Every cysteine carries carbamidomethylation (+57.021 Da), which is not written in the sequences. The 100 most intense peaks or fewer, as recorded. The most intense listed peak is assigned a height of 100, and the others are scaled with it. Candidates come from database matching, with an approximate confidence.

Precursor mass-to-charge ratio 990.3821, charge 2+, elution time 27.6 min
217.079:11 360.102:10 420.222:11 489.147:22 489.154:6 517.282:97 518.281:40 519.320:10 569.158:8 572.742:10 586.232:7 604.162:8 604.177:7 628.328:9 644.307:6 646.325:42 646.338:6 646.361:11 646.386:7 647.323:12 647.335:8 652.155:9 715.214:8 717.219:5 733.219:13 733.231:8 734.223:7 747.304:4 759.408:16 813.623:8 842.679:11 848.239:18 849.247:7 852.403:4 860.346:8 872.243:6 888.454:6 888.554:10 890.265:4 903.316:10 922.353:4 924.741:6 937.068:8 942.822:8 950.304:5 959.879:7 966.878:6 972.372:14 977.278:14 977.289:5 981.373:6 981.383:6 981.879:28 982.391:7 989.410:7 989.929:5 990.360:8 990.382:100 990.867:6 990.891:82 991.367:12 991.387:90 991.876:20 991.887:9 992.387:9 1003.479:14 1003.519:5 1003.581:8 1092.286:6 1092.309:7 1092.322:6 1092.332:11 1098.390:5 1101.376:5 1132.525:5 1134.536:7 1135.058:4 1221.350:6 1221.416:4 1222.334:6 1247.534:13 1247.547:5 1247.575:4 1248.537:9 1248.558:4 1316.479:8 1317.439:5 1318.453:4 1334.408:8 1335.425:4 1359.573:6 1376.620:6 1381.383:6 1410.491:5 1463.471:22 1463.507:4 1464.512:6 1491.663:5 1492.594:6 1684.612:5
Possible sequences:
#1 DEDEDEDEDEIEPAAMK, 99%
PTMs: none
Chemical formula: C78H118N18O40S
Precursor error: +1.2 ppm
Intensity explained: 58%
Bonds covered: 11 of 16
Protein: Nucleolin (NCL, P19338)
Organism: Homo sapiens
Neutral mass: 1978.750 Da
Assignments:
  420.22 y4
  517.28 y5
  646.33 y6
  759.41 y7
  888.45 y8
  1003.48 y9
  1132.53 y10
  1247.55 y11
  360.10 b3
  489.15 b4
  604.18 b5
  733.22 b6
  848.24 b7
  977.29 b8
  1092.31 b9
  1221.35 b10
  1463.47 b12
  1359.57 y12-NH3
  715.21 b6-H2O
  1684.61 b15-H2O
  217.08 a2
  981.37 precursor-H2O++
  981.88 precursor-NH3++
  990.38 precursor++
  518.28 y5 isotope
  734.22 b6 isotope
  849.25 b7 isotope
  990.89 precursor++ isotope
  991.39 precursor++ 2nd isotope
  991.89 precursor++ 3rd isotope
  1248.56 y11 isotope

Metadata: Organism: Homo sapiens. Experimental condition: strain: HEK293T; material: cell lysate; extract: TiO2 phosphopeptide enrichment. Digestion of the proteins employed trypsin.